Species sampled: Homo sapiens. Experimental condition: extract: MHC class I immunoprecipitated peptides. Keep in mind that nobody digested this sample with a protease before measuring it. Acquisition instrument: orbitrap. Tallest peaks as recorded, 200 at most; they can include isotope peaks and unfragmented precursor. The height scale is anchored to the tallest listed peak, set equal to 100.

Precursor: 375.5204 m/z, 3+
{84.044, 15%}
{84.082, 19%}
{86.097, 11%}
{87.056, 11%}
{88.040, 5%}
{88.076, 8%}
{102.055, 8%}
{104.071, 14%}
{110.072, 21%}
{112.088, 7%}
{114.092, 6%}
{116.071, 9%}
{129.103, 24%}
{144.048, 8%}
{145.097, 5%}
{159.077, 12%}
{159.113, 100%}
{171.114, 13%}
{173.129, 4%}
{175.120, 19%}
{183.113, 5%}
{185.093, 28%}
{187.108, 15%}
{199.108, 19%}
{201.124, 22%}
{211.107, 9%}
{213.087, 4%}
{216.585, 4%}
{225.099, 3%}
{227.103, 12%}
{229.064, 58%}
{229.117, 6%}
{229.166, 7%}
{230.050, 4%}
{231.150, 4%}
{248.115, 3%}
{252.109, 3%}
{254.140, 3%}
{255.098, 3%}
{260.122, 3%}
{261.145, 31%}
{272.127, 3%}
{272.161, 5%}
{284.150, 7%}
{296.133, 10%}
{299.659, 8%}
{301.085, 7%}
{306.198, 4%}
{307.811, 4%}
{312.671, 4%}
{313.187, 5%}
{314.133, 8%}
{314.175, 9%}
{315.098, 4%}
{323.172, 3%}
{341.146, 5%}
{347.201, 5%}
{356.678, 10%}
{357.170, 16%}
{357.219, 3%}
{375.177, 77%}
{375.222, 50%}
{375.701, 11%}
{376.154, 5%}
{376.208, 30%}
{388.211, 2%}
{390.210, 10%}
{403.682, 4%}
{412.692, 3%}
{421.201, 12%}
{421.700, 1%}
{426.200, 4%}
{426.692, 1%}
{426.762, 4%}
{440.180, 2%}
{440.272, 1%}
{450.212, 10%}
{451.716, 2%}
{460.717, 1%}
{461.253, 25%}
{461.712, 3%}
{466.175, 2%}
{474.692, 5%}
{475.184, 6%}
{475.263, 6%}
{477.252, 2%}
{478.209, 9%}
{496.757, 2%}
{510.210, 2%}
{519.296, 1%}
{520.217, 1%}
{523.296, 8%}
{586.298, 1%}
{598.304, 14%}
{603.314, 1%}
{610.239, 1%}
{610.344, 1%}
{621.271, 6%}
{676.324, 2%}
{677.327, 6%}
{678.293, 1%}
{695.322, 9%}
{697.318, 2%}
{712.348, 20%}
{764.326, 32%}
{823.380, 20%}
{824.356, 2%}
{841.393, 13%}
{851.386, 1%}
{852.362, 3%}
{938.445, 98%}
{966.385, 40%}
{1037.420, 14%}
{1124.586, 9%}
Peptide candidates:
1) SVPENHAQSR, probability 0.99
Formula: C45H73N17O17
Calculated monoisotopic mass: 1123.5370 Da
Precursor mass error: +2.1 ppm
Intensity explained: 35%
Backbone bonds with an ion: 7 of 9
From protein: Serine/arginine repetitive matrix protein 2 (SRRM2, Q9UQ35)
Protein's organism: Homo sapiens
Observed mass: 1123.539 Da
Order taken from the database: S1-V2, Q8-S9
Assignments:
159.113,a(2)
938.445,y(8)
461.253,y(4)
110.072,imm H
823.380,y(7)-H2O
712.348,y(6)
175.120,y(1)
84.044,imm E-H2O
187.108,b(2)
598.304,y(5)
841.393,y(7)
421.201,y(7)(2+)
87.056,imm N
356.678,y(6)(2+)
390.210,y(3)
695.322,y(6)-NH3
478.209,PENH internal
102.055,imm E
299.659,y(5)(2+)
112.088,imm R-NH3
341.146,PEN internal
421.700,y(7)(2+) iso1
460.717,y(8)-H2O(2+)